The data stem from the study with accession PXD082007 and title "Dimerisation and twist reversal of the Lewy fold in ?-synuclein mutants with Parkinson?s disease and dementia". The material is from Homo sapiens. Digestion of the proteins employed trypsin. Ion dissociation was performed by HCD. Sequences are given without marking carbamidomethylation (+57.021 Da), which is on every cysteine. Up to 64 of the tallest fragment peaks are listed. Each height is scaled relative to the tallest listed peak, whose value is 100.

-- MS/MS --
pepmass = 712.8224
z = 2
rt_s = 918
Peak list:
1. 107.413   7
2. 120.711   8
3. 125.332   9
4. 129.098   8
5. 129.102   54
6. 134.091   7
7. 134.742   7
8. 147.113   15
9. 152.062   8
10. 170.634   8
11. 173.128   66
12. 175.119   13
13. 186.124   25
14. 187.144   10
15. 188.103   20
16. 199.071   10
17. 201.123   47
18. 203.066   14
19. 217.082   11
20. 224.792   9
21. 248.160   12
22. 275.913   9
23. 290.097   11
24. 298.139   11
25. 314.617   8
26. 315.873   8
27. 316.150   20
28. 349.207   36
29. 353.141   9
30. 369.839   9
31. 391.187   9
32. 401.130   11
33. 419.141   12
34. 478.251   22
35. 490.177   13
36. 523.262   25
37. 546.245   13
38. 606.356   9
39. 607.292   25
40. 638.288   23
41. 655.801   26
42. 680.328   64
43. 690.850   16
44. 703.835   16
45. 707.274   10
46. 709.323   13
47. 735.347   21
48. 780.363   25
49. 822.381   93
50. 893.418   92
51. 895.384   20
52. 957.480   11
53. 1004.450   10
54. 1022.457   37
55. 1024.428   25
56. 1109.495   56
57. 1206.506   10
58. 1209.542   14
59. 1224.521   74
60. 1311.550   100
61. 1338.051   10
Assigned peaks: 147.113 y1; 248.160 y2; 349.207 y3; 478.251 y4; 607.292 y5; 735.347 y6; 822.381 y7; 893.418 y8; 1022.457 y9; 1109.495 y10; 1224.521 y11; 1311.550 y12; 201.123 b2; 316.150 b3; 129.102 y1-H2O; 1004.450 y9-H2O; 546.245 y10-H2O^2+; 1206.506 y11-H2O; 298.139 b3-H2O; 173.128 a2; 199.071 int SE-H2O; 203.066 int SD; 217.082 int SE; 290.097 int SDS; 419.141 int SDSE
Rank 1: ISDSEASQEETTK - almost certain
Modified residues: none; Chemical formula: C56H93N15O28; Monoisotopic mass: 1423.6314 Da; Error: -0.8 ppm; Cleavages seen: 12 of 12; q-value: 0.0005; From protein: Protein piccolo (PCLO, Q9Y6V0); Residues: 179-191; Taxon: Homo sapiens; Observed mass: 1423.630 Da; Specificity: one end was not made by the enzyme; Residues whose order the peaks leave open: none